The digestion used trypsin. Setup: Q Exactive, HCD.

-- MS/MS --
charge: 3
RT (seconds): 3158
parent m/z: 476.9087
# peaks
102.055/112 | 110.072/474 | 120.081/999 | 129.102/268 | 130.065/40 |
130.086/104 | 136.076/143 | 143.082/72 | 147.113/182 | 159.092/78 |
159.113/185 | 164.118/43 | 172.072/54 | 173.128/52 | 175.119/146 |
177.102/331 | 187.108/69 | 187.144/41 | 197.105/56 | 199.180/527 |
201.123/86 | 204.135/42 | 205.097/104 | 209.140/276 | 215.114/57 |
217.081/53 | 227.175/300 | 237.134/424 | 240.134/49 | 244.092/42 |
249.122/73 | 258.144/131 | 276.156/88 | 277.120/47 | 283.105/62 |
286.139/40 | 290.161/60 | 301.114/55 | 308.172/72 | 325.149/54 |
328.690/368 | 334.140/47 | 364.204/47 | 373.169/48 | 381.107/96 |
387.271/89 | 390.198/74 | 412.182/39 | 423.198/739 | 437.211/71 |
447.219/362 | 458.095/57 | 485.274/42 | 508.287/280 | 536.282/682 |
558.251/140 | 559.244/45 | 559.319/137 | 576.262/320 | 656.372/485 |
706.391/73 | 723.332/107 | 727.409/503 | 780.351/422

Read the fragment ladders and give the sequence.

The precursor m/z of 476.9087 at charge 3+ translates to a neutral mass of 1427.704 Da.

y ladder as read from the C-terminus, with water plus a proton (19.018) as the base:
y1 147.113: +128.095 = K
y2 276.156: +129.043 = E
y3 390.198: +114.042 = N
y4 447.219: +57.021 = G
y5 576.262: +129.043 = E
y6 723.332: +147.070 = F
y7 780.351: +57.019 = G
Gap from the last y ion to MH+: 648.36 = an unresolved gap

The b ladder begins at 1.007 (a proton) and is read from the N-terminus:
b2 237.134: +236.127 = maybe H + V; order not shown
b3 308.172: +71.038 = A
b4 423.198: +115.026 = D
b5 536.282: +113.084 = L/I
b7 706.391: +170.109 = maybe A + V, or G + L/I; order not shown

Given the precursor mass, the b ion at 536.282 and the y ion at 780.351 break bonds that are 113.09 apart: L/I

The steps fix [236.127 Da]ADLLGFEGNEK, where a mass stands for residues that they leave open. I and L are not distinguished.

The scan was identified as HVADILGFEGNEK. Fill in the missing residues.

The gap of 236.127 is HV, calculated 236.127.
Its calculated mass is 1427.704 Da, and the precursor gives 1427.704.

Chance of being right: 0.99
Annotation: 147.113 is y(1), 276.156 is y(2), 390.198 is y(3), 447.219 is y(4), 576.262 is y(5), 723.332 is y(6), 780.351 is y(7), 237.134 is b(2), 308.172 is b(3), 423.198 is b(4), 536.282 is b(5), 706.391 is b(7), 129.102 is y(1)-18, 130.086 is y(1)-17, 258.144 is y(2)-18, 373.169 is y(3)-17, 558.251 is y(5)-18, 290.161 is b(3)-18, 209.140 is a(2), 508.287 is a(5), 172.072 is internal GN, 177.102 is internal GF-28, 199.180 is internal IL-28, 205.097 is internal GF, 227.175 is internal IL, 244.092 is internal NE, 249.122 is internal FE-28, 277.120 is internal FE, 283.105 is internal EGN-18, 286.139 is internal VAD, 301.114 is internal EGN, 334.140 is internal GFE, 102.055 is E immonium, 110.072 is H immonium, 120.081 is F immonium